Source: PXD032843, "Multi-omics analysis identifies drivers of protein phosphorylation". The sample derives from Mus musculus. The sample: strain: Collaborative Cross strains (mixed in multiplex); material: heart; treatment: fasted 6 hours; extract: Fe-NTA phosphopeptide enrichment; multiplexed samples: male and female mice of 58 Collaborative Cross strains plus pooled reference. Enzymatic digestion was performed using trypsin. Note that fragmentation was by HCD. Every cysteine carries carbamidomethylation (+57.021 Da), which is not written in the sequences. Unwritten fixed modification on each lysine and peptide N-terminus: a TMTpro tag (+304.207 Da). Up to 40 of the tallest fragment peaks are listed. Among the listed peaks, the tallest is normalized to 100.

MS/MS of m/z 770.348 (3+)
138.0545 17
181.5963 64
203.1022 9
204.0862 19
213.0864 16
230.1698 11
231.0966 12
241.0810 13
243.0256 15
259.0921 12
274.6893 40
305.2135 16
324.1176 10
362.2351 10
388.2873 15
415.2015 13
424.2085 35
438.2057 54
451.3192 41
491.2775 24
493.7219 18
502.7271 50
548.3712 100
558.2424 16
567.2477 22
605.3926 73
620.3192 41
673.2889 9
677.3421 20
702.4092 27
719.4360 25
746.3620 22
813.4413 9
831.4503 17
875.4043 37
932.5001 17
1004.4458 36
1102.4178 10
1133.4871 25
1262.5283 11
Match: GEEGS[Phospho]EEEETENGPK
Confidence: 99%
Alternative assignments: n/a
Theoretical neutral mass: 2308.0241 Da; Explained intensity: 63%; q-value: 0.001; Protein match: RNA polymerase-associated protein CTR9 homolog (Ctr9, Q62018); Protein positions: 966-980; Order not fixed by the main ion series: S5-E7, E8-E11
Ion assignments: {"int. ET-CO": 203.10, "int. ET-H2O": 213.09, "int. ET": 231.10, "int. EE-H2O": 241.08, "int. EE": 259.09, "y2 2+": 274.69, "tag ion": 305.21, "b1": 362.24, "y1": 451.32, "b2": 491.28, "y2": 548.37, "y3": 605.39, "b3": 620.32, "b4": 677.34, "y4-NH3": 702.41, "y4": 719.44, "b5-H3PO4": 746.36, "y5-NH3": 831.45, "b6-H3PO4": 875.40, "y6-NH3": 932.50, "b7-H3PO4": 1004.45, "b7": 1102.42, "b8-H3PO4": 1133.49, "b9-H3PO4": 1262.53}